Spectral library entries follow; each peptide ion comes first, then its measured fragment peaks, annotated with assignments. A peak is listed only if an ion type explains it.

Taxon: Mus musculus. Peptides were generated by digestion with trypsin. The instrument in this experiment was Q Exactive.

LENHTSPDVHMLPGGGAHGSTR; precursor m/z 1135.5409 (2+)
175.120 4 y1
420.219 4 y4
466.240 9 a4
494.235 11 b4
557.280 3 y5
567.286 3 a5
577.271 4 b5-H2O
595.284 25 b5
664.306 12 b6-H2O
682.317 24 b6
742.360 2 y8
794.883 3 y16++
799.383 3 y9
879.405 2 y10-NH3
888.925 8 y18++
894.392 23 b8
896.434 100 y10
948.939 3 y19-NH3++
957.455 18 y19++
993.461 12 b9
1005.970 3 y20-NH3++
1009.520 29 y11
1014.480 21 y20++
1070.470 2 y21-NH3++
1079.000 3 y21++
1127.030 82 prec-NH3++
1130.520 14 b10
1140.550 21 y12
1233.560 2 a11
1261.560 21 b11
1277.610 32 y13
1346.660 7 a12
1357.620 3 b12-NH3
1374.650 46 b12
1376.690 32 y14
1491.730 3 y15
1588.760 52 y16
1675.800 35 y17
1776.840 16 y18
Confidence in the match: firm, 99%

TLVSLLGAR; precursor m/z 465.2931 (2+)
158.092 1 y1-NH3
159.113 1 int VS-CO
173.129 3 int SL-CO
175.119 6 y1
183.113 1 int SL-H2O
187.108 3 int VS
187.144 100 a2
197.128 1 b2-H2O
201.123 12 int SL
215.139 59 b2
282.181 3 int LVS-H2O
286.151 2 y3-NH3
300.193 1 int LVS
303.178 10 y3
314.207 4 b3
399.235 1 y4-NH3
416.261 13 y4
529.347 10 y5
616.377 52 y6
697.432 1 y7-H2O
715.446 70 y7
828.533 1 y8
Confidence in the match: firm, 99%

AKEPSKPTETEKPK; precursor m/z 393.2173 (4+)
129.102 100 y1-H2O
130.086 3 y1-NH3
147.113 14 y1
185.092 2 int PS
200.140 13 b2
216.135 9 int SK
226.155 3 y2-H2O
231.098 2 int TE
242.151 2 y4-H2O++
244.166 20 y2
301.680 3 y5++
310.503 10 y8+++
313.188 8 int PSK
321.183 2 b6++
329.183 7 b3
372.260 2 y3
388.965 6 prec-NH3++++
414.563 9 y11+++
456.247 7 y8-H2O++
465.251 24 y8++
501.302 6 y4
602.352 8 y5
612.336 1 y11-H2O++
621.342 7 y11++
731.400 5 y6
832.438 8 y7
929.495 3 y8
Confidence in the match: firm, 99%

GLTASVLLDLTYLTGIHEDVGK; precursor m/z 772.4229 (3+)
171.113 100 b2
173.092 14 int TA
187.108 15 y2-NH3
187.144 24 int LT-CO
197.129 13 int LT-H2O
201.124 24 int LD-CO
204.134 37 y2
215.139 12 int LT
229.119 14 int LD
242.113 12 int TAS-H2O
245.078 11 int ED
254.150 69 b3-H2O
260.124 11 int TAS
272.161 59 b3
300.190 26 int SVL
303.203 14 y3
325.187 49 b4-H2O
342.203 37 int LLD
511.290 26 b6-H2O
547.269 11 y5
624.376 11 b7-H2O
684.331 63 y6
723.381 13 y13++
837.441 48 y15++
854.435 67 y8
893.988 45 y16++
955.485 92 y9
987.034 32 y18++
1068.570 67 y10
1231.630 69 y11
1332.680 57 y12
1445.760 26 y13
1673.870 12 y15
Confidence in the match: firm, 99%